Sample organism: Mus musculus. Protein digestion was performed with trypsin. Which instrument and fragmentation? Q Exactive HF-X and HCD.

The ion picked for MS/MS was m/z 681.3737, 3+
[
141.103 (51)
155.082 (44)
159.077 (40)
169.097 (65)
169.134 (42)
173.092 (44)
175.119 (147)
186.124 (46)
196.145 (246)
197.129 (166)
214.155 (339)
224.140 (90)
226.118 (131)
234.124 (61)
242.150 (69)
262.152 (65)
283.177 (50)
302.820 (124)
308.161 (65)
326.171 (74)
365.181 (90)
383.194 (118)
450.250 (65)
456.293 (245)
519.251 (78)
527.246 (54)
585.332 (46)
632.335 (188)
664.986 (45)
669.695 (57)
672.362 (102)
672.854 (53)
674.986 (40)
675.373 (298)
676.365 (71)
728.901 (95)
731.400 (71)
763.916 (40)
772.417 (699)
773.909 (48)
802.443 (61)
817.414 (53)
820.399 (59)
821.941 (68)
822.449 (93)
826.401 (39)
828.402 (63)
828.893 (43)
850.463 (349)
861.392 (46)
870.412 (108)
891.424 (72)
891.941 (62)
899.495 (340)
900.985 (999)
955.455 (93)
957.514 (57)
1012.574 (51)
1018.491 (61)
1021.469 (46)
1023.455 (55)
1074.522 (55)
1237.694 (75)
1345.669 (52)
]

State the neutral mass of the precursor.
The calculation (m/z − 1.00728) × 3 returns 2041.099 Da.

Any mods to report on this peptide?
No, none.

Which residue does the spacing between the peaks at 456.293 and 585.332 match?
A difference of 129.039 is observed; it matches glutamate (E), residue mass 129.043.

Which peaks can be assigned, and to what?
y1 (175.119) | y4 (456.293) | y5 (585.332) | y10 (1074.522) | y12++ (672.362) | y13++ (728.901) | y14++ (772.417) | y16++ (850.463) | y17++ (900.985) | b2 (242.150) | b2-H2O (224.140) | b3-NH3 (326.171) | b4-NH3 (383.194) | a2 (214.155) | parent-H2O+++ (675.373) | int(PA-CO) (141.103) | int(TG) (159.077) | int(PA) (169.097)

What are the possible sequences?
QITGVSILRAGETMEPALR
Conf.: secure, 99%

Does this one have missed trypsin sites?
1 skipped, after R9.

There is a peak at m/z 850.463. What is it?
At m/z 850.463: y16++, corresponding to the last 16 residues (GVSILRAGETMEPALR), charge 2+.

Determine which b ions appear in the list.
b2.

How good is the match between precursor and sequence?
Taking 681.3736 as the calculated m/z, the error equals +0.1 ppm.